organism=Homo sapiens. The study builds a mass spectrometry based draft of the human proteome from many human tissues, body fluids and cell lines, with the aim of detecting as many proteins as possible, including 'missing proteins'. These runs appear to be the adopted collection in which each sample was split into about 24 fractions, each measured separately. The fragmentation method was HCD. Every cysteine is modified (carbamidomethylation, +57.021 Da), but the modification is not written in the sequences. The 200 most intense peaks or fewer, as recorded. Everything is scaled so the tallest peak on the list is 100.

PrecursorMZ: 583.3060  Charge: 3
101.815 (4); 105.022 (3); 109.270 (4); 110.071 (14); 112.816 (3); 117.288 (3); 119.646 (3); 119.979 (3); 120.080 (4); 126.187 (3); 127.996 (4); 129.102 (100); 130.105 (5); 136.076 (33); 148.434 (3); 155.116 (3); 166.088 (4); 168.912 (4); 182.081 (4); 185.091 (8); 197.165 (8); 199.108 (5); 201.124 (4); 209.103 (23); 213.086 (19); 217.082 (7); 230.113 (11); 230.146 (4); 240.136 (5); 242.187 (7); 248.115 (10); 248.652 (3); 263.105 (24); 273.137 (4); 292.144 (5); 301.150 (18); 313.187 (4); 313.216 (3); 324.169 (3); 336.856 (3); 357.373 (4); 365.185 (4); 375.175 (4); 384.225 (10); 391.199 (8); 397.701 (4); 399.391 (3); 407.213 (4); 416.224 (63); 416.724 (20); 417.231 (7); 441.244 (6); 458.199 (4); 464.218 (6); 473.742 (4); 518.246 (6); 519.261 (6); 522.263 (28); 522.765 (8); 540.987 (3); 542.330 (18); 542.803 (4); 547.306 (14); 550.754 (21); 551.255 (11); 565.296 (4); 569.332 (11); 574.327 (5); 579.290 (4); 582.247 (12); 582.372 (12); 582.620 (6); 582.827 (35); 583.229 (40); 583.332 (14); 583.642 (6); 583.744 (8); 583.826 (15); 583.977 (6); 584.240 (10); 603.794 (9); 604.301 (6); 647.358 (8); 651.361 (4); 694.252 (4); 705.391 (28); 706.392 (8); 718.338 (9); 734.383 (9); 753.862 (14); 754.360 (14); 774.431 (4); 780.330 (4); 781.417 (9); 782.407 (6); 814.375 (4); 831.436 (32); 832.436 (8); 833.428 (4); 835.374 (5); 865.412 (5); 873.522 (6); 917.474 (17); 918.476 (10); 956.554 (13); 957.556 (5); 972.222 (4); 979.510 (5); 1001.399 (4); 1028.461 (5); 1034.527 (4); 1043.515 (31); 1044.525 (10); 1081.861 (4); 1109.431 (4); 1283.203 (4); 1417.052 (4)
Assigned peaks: 263.105 -> y2 +PM[Oxidation]; 391.199 -> y3 +K; 519.261 -> y4 +Q; 647.358 -> y5 +K; 734.383 -> y6 +S; 831.436 -> y7 +P; 416.224 -> y7++; 473.742 -> y8++ +D; 1043.515 -> y9 +P; 522.263 -> y9++; 603.794 -> y10++ +Y; 718.338 -> y13++ +SAA; 753.862 -> y14++ +A; 242.187 -> b2 +KL; 542.330 -> b6; 705.391 -> b7 +Y; 917.474 -> b9 +PD; 199.108 -> y2-CH4SO; 384.225 -> y7-CH4SO++; 407.213 -> y7-H2O++; 230.113 -> internal ASA; 301.150 -> internal ASAA; 313.187 -> internal PSK; 441.244 -> internal PSKQ; 136.076 -> imm(Y); 416.724 -> y7++ M+1; 522.765 -> y9++ M+1; 604.301 -> y10++ M+1; 706.392 -> b7 M+1; 754.360 -> y14++ M+1; 832.436 -> y7 M+1; 918.476 -> b9 M+1; 1044.525 -> y9 M+1
Sequence: KLASAAYPDPSKQKPM[Oxidation]
Estimated probability: 99%
Other possibilities: n/a
PTMs: oxidation on M16
Chemical formula: C77H126N20O24S
Error: -0.7 ppm
Cleavages seen: 11 of 15
Protein: Tyrosine--tRNA ligase, cytoplasmic (YARS1, P54577)
Organism: Homo sapiens
Measured neutral mass: 1746.896 Da